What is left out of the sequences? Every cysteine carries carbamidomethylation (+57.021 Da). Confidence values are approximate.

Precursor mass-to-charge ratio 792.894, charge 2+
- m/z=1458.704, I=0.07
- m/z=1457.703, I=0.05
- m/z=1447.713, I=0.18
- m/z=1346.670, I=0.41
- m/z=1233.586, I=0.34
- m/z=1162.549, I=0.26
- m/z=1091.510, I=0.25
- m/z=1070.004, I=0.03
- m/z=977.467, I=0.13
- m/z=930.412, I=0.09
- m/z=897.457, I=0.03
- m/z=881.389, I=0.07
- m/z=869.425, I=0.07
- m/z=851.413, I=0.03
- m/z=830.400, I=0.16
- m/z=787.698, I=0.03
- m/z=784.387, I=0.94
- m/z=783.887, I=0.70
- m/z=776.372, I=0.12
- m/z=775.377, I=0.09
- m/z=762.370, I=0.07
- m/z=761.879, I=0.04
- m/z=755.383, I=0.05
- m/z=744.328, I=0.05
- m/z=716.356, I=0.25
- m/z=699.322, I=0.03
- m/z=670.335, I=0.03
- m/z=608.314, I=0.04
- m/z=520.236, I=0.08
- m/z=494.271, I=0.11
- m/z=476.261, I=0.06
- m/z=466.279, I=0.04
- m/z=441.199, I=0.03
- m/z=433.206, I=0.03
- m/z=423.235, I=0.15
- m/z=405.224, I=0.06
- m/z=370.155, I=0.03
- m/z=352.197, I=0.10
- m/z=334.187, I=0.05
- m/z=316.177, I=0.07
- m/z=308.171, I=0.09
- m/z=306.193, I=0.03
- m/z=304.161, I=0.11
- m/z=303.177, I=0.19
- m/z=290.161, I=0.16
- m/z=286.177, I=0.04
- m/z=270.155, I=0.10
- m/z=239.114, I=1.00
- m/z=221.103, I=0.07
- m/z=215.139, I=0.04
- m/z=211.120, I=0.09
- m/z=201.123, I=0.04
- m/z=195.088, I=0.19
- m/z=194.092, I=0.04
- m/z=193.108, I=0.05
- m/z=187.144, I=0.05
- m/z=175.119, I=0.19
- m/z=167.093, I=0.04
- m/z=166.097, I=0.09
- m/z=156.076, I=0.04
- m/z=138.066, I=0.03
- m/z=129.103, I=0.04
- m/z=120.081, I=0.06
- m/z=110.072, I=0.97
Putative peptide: HTLAANFNPVSEER, probability 99%
PTMs: none; Chemical formula: C68H105N21O23; Calculated mass: 1583.7692 Da; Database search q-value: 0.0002; Protein's organism: Mus musculus; Precursor neutral mass: 1583.773 Da
Ions assigned: 175.12 y1 | 304.16 y2 | 433.21 y3 | 520.24 y4 | 716.36 y6 | 830.40 y7 | 977.47 y8 | 1091.51 y9 | 1162.55 y10 | 1233.59 y11 | 1346.67 y12 | 1447.71 y13 | 239.11 b2 | 352.20 b3 | 423.24 b4 | 494.27 b5 | 608.31 b6 | 755.38 b7 | 869.43 b8 | 221.10 b2-H2O | 334.19 b3-H2O | 405.22 b4-H2O | 476.26 b5-H2O | 851.41 b8-H2O | 211.12 a2 | 466.28 a5 | 783.89 parent-H2O^2 | 187.14 TL-CO internal | 215.14 TL internal | 286.18 TLA internal | 110.07 immonium H | 120.08 immonium F | 784.39 parent-H2O^2 isotope

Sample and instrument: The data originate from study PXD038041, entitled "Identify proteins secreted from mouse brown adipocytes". The biological source of the sample is Mus musculus. The study looked for proteins secreted by brown adipocytes that could drive browning of white fat. Serum-free conditioned medium from differentiated immortalized mouse brown adipocytes was concentrated and profiled by gel-based LC-MS/MS proteomics to catalogue secreted proteins. Sample details: strain: immortalized brown preadipocytes; material: conditioned medium of differentiated brown adipocytes; medium: serum-free medium, 24 h; extract: 3-kDa concentrated secreted proteins, in-gel tryptic digest. Digestion protease: trypsin. The peptides were measured on Q Exactive.